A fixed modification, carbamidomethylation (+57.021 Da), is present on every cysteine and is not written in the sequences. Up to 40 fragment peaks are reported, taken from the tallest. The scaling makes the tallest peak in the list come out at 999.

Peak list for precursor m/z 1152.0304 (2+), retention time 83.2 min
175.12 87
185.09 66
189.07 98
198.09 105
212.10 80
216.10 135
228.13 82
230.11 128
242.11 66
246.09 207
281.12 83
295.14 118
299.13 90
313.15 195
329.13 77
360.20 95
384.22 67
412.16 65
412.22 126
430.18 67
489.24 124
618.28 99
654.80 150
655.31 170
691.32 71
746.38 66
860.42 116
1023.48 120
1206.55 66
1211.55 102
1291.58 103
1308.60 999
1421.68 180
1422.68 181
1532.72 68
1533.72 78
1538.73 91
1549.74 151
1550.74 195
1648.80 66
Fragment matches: 1291.58 y13-H2O; 691.32 b7; 1206.55 b11; 242.11 b3
Likeliest peptide: SGPYGQTFRPDNFVFGQSGAGN, probability 0.50

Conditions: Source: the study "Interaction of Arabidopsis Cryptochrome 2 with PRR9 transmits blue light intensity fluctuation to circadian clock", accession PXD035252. The sample material stems from Arabidopsis thaliana. Conditions of this sample: genotype: PRR9:PRR9-GFP transgenic; material: seedlings; treatment: blue light 40 µmol m-2 s-1; time: 5 h blue light from ZT0 (ZT5); medium: MS medium with 3% sucrose; extract: GFP-Trap immunoprecipitation of PRR9-GFP, on-bead trypsin digest. Proteolysis: trypsin. The instrument in this experiment was Orbitrap Fusion Lumos; ions were fragmented by HCD.